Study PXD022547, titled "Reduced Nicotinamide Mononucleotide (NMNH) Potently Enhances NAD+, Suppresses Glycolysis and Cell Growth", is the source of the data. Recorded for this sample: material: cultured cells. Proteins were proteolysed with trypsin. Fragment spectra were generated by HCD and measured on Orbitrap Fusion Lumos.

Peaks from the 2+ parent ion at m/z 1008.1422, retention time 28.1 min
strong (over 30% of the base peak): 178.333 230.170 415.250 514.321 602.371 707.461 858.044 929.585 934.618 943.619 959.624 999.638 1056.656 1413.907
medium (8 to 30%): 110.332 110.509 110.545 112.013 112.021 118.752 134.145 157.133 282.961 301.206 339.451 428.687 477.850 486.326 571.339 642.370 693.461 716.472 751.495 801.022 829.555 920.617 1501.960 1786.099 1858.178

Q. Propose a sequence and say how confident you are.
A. {"(tmt)-ANVGAGK(tmt)K(tmt)PK(tmt)E": 0.99}

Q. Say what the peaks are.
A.
ion	m/z
intact tag	230.170
b1	301.206
b2	415.250
a3	486.326
b3	514.321
b4	571.339
y3	602.371
b5	642.370
b8²⁺	707.461
y8²⁺	751.495
y9²⁺	801.022
y10²⁺	858.044
b10²⁺	934.618
y4	959.624
parent-NH3²⁺	999.638
b7	1056.656
b8	1413.907
y8	1501.960

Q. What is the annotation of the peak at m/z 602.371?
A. m/z 602.371 = y3; the last 3 residues (PKE), charge 1+.

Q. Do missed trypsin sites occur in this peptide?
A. No cut occurred after K7 and K10, so the count is 2.

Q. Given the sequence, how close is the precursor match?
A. The calculated m/z comes out at 1008.1428, for an error of -0.6 ppm.

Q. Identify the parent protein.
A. Small ribosomal subunit protein eS24 (RPS24, P62847), residues 123 to 133.